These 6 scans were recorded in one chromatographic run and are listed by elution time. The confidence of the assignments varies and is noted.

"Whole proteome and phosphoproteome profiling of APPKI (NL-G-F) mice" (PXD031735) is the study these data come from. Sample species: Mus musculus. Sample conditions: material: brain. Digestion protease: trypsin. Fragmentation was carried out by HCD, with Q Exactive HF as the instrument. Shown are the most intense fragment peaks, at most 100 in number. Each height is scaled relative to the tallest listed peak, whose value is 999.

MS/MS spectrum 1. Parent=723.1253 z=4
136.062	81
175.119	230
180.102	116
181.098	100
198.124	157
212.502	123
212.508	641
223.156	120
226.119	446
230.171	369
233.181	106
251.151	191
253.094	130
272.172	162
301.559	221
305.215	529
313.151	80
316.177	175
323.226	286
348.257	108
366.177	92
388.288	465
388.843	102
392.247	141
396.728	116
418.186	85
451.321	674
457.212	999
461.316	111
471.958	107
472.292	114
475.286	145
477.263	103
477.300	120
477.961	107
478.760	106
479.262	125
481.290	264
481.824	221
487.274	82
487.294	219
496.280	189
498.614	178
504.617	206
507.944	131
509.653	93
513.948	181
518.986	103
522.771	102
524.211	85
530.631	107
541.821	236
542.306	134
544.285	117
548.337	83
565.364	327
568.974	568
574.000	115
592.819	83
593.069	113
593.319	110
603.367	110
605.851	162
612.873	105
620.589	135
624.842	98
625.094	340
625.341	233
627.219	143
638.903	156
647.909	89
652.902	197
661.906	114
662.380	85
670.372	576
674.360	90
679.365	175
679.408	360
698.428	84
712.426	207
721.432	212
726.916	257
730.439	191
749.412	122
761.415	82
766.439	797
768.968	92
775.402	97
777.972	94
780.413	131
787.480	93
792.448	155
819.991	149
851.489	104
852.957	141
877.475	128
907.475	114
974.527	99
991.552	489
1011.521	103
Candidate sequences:
- (+304.21)-RK(+304.21)S(+79.97)SSS(+79.97)VHLM(+15.99)PQSNNK(+304.21) as its M+1 isotope (35%)
- (+304.21)-RK(+304.21)S(+79.97)SS(+79.97)SVHLM(+15.99)PQSNNK(+304.21) as its M+1 isotope (25%)
- (+304.21)-RK(+304.21)S(+79.97)S(+79.97)SSVHLM(+15.99)PQSNNK(+304.21) as its M+1 isotope (20%)
- none of these (20%)
Assigned peaks (best match):
mz,ion
451.321,y1
565.364,y2
679.408,y3
766.439,y4
991.552,y6
496.280,y6++
461.316,b1
548.337,y2-NH3
662.380,y3-NH3
749.412,y4-NH3
877.475,y5-NH3
974.527,y6-NH3
487.274,y6-H2O++
481.824,b3-H3PO4++
305.215,cleaved tag

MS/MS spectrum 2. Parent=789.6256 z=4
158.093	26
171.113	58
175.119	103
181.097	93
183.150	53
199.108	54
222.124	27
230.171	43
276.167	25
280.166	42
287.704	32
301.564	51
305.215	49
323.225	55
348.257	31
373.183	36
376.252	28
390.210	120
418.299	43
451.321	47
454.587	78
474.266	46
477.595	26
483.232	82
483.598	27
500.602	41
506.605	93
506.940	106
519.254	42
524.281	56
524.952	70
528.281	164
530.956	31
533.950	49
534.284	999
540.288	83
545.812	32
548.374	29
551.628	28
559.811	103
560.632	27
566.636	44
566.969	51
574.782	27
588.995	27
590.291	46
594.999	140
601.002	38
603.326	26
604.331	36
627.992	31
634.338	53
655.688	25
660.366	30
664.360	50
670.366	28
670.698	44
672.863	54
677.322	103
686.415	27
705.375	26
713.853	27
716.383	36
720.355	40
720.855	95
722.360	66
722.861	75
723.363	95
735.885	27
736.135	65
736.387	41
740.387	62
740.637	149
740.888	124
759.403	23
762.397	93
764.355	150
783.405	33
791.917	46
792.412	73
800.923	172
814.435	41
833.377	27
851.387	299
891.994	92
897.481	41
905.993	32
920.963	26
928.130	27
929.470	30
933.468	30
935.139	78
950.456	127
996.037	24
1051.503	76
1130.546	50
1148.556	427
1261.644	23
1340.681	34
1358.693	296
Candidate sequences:
- (+304.21)-LREQGTESRSS(+79.97)T(+79.97)PLPTVSSSAENTR as its M+1 isotope (45%)
- (+304.21)-LREQGTESRS(+79.97)ST(+79.97)PLPTVSSSAENTR as its M+1 isotope (40%)
- (+304.21)-LREQGTES(+79.97)RSST(+79.97)PLPTVSSSAENTR as its M+1 isotope (5%)
Assigned peaks (best match):
mz,ion
175.119,y1
276.167,y2
390.210,y3
519.254,y4
590.291,y5
677.322,y6
764.355,y7
851.387,y8
950.456,y9
1051.503,y10
1148.556,y11
574.782,y11++
1261.644,y12
1358.693,y13
418.299,b1
287.704,b2++
559.811,b7++
603.326,b8++
454.587,b9+++
483.598,b10+++
158.093,y1-NH3
373.183,y3-NH3
833.377,y8-H2O
1130.546,y11-H2O
1340.681,y13-H2O
686.415,b3-NH3
672.863,b9-NH3++
716.383,b10-NH3++
759.403,b11-H3PO4++
305.215,cleaved tag

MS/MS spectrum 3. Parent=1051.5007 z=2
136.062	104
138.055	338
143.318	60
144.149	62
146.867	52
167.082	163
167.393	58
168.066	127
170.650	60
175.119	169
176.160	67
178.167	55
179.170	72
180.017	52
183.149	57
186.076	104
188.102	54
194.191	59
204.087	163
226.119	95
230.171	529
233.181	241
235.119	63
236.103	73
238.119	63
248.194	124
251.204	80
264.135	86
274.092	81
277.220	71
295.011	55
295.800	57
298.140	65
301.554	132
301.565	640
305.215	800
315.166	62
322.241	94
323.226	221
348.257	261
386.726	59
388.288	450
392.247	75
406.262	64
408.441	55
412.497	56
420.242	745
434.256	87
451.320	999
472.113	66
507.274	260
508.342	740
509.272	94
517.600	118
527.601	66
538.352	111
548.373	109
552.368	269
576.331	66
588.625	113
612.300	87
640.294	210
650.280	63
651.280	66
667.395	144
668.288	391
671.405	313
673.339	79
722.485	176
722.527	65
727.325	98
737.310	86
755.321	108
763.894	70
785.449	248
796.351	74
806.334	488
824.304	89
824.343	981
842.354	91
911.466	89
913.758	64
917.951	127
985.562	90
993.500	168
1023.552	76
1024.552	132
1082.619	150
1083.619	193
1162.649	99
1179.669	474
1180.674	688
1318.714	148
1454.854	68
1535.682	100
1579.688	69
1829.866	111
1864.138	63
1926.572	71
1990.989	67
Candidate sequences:
- [+304.2071]-DSC[+58.0055]SS[+79.9663]PPSLNYGK[+304.2071] as its M+1 isotope (90%)
Assigned peaks:
mz,ion
451.320,y1
508.342,y2
671.405,y3
785.449,y4
985.562,y6
1082.619,y7
1179.669,y8
420.242,b1
507.274,b2
668.288,b3
755.321,b4
1162.649,y8-NH3
650.280,b3-H2O
737.310,b4-H2O
824.343,b5-H3PO4
392.247,a1
640.294,a3
727.325,a4
315.166,internal-SLN
509.272,internal-PPSLN
305.215,cleaved tag
651.280,b3-H2O iso1
1083.619,y7 iso1
1180.674,y8 iso1

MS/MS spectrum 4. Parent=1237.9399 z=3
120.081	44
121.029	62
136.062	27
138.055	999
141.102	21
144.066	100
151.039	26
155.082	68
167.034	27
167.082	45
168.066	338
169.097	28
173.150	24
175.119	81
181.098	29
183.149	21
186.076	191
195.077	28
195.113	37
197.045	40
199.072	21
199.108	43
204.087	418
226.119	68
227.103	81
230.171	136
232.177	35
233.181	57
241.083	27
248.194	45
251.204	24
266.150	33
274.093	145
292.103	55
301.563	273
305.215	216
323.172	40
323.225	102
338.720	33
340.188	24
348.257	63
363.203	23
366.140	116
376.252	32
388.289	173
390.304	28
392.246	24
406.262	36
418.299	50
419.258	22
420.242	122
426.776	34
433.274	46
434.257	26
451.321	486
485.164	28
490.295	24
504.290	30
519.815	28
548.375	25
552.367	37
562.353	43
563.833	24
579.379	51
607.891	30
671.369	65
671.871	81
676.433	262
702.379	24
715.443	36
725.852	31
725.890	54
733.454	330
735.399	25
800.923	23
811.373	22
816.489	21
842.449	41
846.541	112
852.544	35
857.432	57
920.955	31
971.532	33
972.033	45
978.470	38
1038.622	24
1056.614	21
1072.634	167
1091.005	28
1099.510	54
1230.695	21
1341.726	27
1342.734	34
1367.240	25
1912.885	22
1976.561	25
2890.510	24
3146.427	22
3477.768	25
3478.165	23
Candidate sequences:
- (+304.21)-DK(+304.21)WSTDQEDGS(+79.97)DQDLAGTPELGPQK(+304.21) as its M+2 isotope (95%)
Assigned peaks:
mz,ion
451.321,y1
579.379,y2
676.433,y3
338.720,y3++
733.454,y4
846.541,y5
1072.634,y7
1230.695,y9
420.242,b1
852.544,b2
426.776,b2++
1038.622,b3
519.815,b3++
1341.726,b6
671.369,b6++
735.399,b7++
857.432,b9++
562.353,y2-NH3
715.443,y4-H2O
1099.510,b14-H3PO4++
392.246,a1
340.188,internal-PEL
305.215,cleaved tag
671.871,b6++ iso1
1342.734,b6 iso1

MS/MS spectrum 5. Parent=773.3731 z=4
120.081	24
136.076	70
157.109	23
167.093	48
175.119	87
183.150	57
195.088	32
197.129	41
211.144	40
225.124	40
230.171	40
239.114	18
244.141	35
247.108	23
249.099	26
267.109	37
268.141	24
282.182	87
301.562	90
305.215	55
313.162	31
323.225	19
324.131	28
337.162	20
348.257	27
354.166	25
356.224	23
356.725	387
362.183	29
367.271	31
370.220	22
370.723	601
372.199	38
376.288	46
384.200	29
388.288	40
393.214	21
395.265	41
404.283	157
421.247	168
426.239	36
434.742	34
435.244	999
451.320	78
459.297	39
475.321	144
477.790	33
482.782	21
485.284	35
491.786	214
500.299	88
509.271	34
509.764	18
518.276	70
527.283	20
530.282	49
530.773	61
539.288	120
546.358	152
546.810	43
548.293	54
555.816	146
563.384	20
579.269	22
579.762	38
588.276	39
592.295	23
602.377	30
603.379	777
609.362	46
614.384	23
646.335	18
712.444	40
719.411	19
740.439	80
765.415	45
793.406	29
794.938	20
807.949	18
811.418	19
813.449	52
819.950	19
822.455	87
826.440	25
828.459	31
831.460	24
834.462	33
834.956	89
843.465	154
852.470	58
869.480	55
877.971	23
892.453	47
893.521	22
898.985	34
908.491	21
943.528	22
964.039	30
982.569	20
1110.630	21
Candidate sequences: no peptide assigned

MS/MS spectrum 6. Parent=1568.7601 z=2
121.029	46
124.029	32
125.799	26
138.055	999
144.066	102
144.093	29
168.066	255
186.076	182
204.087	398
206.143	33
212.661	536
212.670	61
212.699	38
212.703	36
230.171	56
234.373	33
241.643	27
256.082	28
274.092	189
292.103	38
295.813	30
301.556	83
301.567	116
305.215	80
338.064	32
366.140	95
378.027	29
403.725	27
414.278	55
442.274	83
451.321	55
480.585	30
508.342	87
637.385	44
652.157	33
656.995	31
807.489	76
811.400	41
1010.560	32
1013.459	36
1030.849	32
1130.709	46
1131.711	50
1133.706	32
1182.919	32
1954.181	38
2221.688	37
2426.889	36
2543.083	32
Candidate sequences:
- (+304.21)-HGS(+79.97)GADSDYENTQSGDPLLGLEGK(+304.21) as its M+1 isotope (45%)
- (+304.21)-HGSGADS(+79.97)DYENTQSGDPLLGLEGK(+304.21) as its M+1 isotope (20%)
- (+304.21)-HGSGADSDYENTQS(+79.97)GDPLLGLEGK(+304.21) as its M+1 isotope (10%)
- (+304.21)-HGSGADSDY(+79.97)ENTQSGDPLLGLEGK(+304.21) as its M+1 isotope (5%)
- none of these (20%)
Assigned peaks (best match):
mz,ion
451.321,y1
508.342,y2
637.385,y3
807.489,y5
1130.709,y8
442.274,b1
811.400,b6-H3PO4
1013.459,b8-H3PO4
414.278,a1
305.215,cleaved tag
1131.711,y8 iso1